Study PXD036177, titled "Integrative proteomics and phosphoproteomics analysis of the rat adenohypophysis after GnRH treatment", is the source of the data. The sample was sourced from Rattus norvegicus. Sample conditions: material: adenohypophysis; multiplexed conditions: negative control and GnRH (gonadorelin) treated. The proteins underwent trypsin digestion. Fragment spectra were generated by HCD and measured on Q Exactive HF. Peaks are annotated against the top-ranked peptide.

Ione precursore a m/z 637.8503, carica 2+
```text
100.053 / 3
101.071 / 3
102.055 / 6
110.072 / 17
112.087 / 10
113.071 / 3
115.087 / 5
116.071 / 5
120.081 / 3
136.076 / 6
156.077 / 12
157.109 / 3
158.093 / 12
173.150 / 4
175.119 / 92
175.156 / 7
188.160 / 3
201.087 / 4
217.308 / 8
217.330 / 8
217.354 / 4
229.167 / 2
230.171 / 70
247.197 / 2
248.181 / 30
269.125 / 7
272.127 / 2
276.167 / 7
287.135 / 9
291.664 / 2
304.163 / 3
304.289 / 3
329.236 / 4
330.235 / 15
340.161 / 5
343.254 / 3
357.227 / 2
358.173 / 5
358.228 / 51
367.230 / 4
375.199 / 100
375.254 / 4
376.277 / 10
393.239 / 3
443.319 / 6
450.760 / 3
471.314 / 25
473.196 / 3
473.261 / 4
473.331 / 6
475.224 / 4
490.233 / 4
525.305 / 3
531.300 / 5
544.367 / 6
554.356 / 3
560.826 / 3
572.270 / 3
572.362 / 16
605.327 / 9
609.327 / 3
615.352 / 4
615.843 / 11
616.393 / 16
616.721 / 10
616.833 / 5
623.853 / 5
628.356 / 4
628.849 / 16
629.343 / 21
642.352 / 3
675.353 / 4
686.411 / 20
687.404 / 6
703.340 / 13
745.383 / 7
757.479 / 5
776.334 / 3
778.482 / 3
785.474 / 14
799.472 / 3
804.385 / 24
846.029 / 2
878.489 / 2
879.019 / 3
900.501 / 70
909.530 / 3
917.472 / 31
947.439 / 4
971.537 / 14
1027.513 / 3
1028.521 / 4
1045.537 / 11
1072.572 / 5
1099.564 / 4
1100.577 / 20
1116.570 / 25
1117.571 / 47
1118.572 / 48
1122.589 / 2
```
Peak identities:
* 175.119 = y1
* 304.163 = y2
* 375.199 = y3
* 490.233 = y4
* 703.340 = y7
* 804.385 = y8
* 917.472 = y9
* 358.228 = b1
* 471.314 = b2
* 572.362 = b3
* 686.411 = b5
* 785.474 = b6
* 900.501 = b7
* 971.537 = b8
* 1100.577 = b9
* 157.109 = y1-H2O
* 158.093 = y1-NH3
* 287.135 = y2-NH3
* 358.173 = y3-NH3
* 473.196 = y4-NH3
* 572.270 = y5-NH3
* 554.356 = b3-H2O
* 330.235 = a1
* 443.319 = a2
* 544.367 = a3
* 757.479 = a6
* 628.849 = precursor-H2O(2+)
* 629.343 = precursor-NH3(2+)
* 201.087 = AE internal
* 272.127 = GVD internal
* 101.071 = immonium Q
* 102.055 = immonium E
* 112.087 = immonium R-NH3
* 230.171 = cleaved tag
Putative peptide: [TMT6plex]-QLTGGVDAER
ID confidence: 99%
Runners-up: -
Mods: a TMT 6/10/11-plex tag on the N-terminus
Mass error: +2.5 ppm
Share of listed intensity explained: 60%
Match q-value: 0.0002
Stretches of unproven order: none